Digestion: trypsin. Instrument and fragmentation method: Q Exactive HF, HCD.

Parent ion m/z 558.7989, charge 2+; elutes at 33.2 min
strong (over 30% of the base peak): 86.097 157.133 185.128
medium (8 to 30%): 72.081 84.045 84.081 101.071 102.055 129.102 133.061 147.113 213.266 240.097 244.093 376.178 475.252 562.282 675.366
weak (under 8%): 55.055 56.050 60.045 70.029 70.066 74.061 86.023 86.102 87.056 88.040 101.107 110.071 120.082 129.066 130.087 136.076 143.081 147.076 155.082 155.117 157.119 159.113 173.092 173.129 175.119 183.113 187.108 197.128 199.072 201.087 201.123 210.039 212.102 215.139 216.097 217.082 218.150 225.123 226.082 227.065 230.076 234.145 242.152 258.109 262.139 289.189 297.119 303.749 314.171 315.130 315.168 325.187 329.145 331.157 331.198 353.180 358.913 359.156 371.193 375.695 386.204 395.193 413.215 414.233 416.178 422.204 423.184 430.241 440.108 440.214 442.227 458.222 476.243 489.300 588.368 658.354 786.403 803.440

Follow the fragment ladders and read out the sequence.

Precursor m/z 558.7989, charge 2+, neutral mass 1115.583 Da.

From a start of water plus a proton (19.018), the y ions read from the C-terminal end:
y1 147.113: +128.095 = K
y2 262.139: +115.026 = D
y3 376.178: +114.039 = N
y4 475.252: +99.074 = V
y5 562.282: +87.030 = S
y6 675.366: +113.084 = L/I
Mass difference, last y ion to MH+: 441.22 = a stretch that the mass alone does not identify

For the b series, read from the N-terminus and start from a proton (1.007):
b2 185.128: +184.121 = a gap consistent with A + L/I
b3 314.171: +129.043 = E
b4 442.227: +128.056 = Q

From these steps alone: [184.121]EQLSVNDK. L = Leu or Ile.

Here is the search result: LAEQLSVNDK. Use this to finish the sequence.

Gap 184.121 -> LA (184.121)
Peptide mass: 1115.582 Da (calculated).

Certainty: confident
Assignments: 60.045 [S immonium] | 72.081 [V immonium] | 84.045 [E-H2O immonium] | 84.081 [K-NH3 immonium] | 86.097 [L/I immonium] | 87.056 [N immonium] | 88.040 [D immonium] | 101.071 [Q immonium] | 101.107 [K immonium] | 102.055 [E immonium] | 129.102 [y1-H2O] | 130.087 [y1-NH3] | 147.113 [y1] | 157.133 [a2] | 159.113 [int. SV-CO] | 173.092 [int. AE-CO] | 173.129 [int. LS-CO] | 183.113 [int. LS-H2O] | 185.128 [b2] | 187.108 [int. SV] | 201.087 [int. AE] | 201.123 [int. LS] | 230.076 [int. ND] | 240.097 [int. EQ-H2O] | 242.152 [int. QL] | 258.109 [int. EQ] | 262.139 [y2] | 314.171 [b3] | 329.145 [int. AEQ] | 353.180 [int. EQL-H2O] | 359.156 [y3-NH3] | 371.193 [int. EQL] | 376.178 [y3] | 414.233 [a4] | 416.178 [int. SVND] | 442.227 [b4] | 458.222 [y4-NH3] | 475.252 [y4] | 562.282 [y5] | 675.366 [y6] | 786.403 [y7-NH3]